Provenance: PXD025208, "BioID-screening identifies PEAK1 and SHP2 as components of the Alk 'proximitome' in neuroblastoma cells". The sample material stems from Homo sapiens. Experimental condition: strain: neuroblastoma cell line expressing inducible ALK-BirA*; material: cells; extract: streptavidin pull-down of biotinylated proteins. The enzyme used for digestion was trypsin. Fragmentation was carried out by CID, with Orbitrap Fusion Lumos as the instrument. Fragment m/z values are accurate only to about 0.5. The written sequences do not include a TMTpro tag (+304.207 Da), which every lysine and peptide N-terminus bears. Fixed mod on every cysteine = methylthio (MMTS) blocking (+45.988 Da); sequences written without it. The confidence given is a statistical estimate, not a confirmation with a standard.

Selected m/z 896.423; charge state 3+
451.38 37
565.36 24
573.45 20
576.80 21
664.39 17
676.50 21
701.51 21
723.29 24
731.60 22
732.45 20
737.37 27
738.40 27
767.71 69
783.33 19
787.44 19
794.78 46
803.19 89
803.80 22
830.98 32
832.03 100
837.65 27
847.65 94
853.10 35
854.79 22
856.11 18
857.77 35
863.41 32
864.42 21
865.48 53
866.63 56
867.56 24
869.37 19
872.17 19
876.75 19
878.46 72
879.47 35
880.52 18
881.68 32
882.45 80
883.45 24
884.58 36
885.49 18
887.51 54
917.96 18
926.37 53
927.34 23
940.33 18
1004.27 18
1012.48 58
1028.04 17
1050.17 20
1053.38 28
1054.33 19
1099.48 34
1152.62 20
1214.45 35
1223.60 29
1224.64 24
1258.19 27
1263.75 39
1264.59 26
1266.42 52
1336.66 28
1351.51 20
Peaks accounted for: y1+ (451.38) | y2+ (565.36) | y3+ (664.39) | y9++ (676.50) | b10++ (737.37) | b11++ (794.78) | b12++ (869.37) | b13++ (926.37) | b5+ (940.33) | b15++ (1012.48) | b6+ (1053.38) | b6+ isotope (1054.33) | y7+ (1099.48) | b7+ (1152.62) | y8+ (1214.45) | b8+ (1223.60) | b8+ isotope (1224.64) | b9+ (1336.66) | y9+ (1351.51)
Peptide candidates:
#1 NQDECIVALHDCNGDVNK - 0.99
Mods: only the fixed ones
Theoretical neutral mass: 2686.2469 Da
Share of listed intensity explained: 26%
Cleavages seen: 12 of 17
From protein: Ubiquitin-associated protein 2 (UBAP2, Q5T6F2)
Protein positions: 67-84
Species: Homo sapiens
Order not shown by the fragments: N1-C5, G14-D15